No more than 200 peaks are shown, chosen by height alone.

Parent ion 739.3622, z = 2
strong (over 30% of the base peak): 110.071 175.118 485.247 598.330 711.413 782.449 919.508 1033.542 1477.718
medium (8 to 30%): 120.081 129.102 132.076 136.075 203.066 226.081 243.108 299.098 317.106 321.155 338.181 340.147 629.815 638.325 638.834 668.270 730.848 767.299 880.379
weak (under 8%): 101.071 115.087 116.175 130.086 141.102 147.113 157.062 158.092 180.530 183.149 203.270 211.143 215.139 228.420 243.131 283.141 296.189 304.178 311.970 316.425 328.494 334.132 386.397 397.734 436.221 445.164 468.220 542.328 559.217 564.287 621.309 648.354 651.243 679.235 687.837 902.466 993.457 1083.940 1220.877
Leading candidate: SDNQNHALIFYR
Chance of being right: 99%
Alternative assignments: n/a
Monoisotopic mass: 1476.7110 Da | Explained intensity: 66% | Bonds covered: 10 of 11 | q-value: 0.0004 | Source protein: 1,3-beta-glucan synthase (DASC09_014040, A0AAV5QI67) | Protein positions: 1095-1106 | Stretches of unproven order: S1-D2
Fragment annotation: immonium Q at 101.071; immonium H at 110.071; immonium F at 120.081; immonium Y at 136.075; y1-NH3+ at 158.092; y1+ at 175.118; b2+ at 203.066; internal NQ at 243.108; b3-H2O+ at 299.098; b3+ at 317.106; y2-NH3+ at 321.155; y2+ at 338.181; b4+ at 445.164; y3-NH3+ at 468.220; y3+ at 485.247; y4+ at 598.330; y10-NH3++ at 629.815; y10++ at 638.325; b6-NH3+ at 679.235; y5+ at 711.413; precursor-NH3++ at 730.848; b7+ at 767.299; y6+ at 782.449; b8+ at 880.379; y7-NH3+ at 902.466; y7+ at 919.508; b9+ at 993.457; y8+ at 1033.542

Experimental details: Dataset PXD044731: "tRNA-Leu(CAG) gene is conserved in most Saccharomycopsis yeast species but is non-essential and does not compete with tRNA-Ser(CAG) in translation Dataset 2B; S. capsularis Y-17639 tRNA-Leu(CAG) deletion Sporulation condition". The sample was obtained from Saccharomycopsis capsularis. Sample details: strain: NRRL Y-17639; genotype: tRNA-Leu(CAG) deletion; material: cells; treatment: sporulation condition; medium: YM agar; time: 24 days at 25 °C. The sample was digested using trypsin. Instrument used: Q Exactive. Fragment m/z values are singly charged equivalents where a charge could be assigned, and as recorded otherwise.